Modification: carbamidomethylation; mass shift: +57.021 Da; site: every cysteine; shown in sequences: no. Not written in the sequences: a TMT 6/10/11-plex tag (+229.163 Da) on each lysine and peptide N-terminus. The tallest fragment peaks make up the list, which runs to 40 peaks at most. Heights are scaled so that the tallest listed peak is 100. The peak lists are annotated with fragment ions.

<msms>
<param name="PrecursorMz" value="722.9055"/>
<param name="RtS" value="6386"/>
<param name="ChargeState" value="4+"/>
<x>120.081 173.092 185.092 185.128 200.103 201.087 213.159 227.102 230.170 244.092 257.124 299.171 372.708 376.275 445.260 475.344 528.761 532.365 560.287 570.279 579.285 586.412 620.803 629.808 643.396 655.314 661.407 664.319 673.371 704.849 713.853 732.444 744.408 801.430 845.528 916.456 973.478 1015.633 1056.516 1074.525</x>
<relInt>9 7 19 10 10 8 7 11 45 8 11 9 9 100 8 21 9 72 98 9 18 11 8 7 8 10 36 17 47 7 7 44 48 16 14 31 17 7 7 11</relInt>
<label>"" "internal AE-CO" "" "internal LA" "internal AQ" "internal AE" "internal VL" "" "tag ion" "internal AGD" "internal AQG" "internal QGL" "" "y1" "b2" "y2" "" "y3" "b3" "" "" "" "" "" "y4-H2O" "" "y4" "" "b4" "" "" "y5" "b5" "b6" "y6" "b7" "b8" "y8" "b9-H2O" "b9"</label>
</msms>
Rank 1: TNDLAGDGTTTSVVLAQGLIAEGVK, 99%
Modified residues: only the fixed ones
Calculated monoisotopic mass: 2887.5908 Da
Explained intensity: 82%
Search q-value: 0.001
Observed mass: 2887.593 Da

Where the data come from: The protein sample was treated with trypsin for digestion. Setup: Q Exactive, HCD.